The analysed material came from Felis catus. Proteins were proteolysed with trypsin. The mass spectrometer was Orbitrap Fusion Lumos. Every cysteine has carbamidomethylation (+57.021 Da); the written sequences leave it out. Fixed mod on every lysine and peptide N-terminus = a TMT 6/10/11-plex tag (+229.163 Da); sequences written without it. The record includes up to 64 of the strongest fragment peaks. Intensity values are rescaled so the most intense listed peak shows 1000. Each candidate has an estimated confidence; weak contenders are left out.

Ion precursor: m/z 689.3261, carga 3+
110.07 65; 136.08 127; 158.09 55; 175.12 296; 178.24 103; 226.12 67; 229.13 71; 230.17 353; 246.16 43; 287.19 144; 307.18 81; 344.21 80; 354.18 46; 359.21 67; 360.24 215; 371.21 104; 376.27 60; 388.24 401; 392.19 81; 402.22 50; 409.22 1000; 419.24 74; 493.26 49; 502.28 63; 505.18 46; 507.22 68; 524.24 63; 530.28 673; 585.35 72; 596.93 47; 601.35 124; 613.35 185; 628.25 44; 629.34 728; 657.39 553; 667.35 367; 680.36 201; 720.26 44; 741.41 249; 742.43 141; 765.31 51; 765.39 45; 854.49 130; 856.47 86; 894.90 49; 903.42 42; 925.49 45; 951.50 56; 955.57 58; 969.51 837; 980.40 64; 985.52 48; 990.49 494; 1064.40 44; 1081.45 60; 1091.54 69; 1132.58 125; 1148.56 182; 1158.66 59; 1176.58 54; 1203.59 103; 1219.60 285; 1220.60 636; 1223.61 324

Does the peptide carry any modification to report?
No modification to report.

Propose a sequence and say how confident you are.
DGQVINETSQHHDDLE
Assignment confidence: near certain

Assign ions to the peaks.
b4 629.34
b3 530.28
whole tag 230.17
b5 742.43
a4 601.35
b6 856.47
H immonium 110.07
y8 980.40
a3 502.28
y9 1081.45
y6 765.31
b2 402.22
b14-NH3 2+ 894.90
b7 985.52
y5 628.25
b14 2+ 903.42
Probable second peptide in the scan: GTPQQIDYAR [z=2] - y1 175.12, y2 246.16, b2 388.24, y3 409.22, y4 524.24, b4 613.35, b5 741.41, y6 765.39, b6 854.49, b7 969.51, y8 990.49, y9 1091.54, b8 1132.58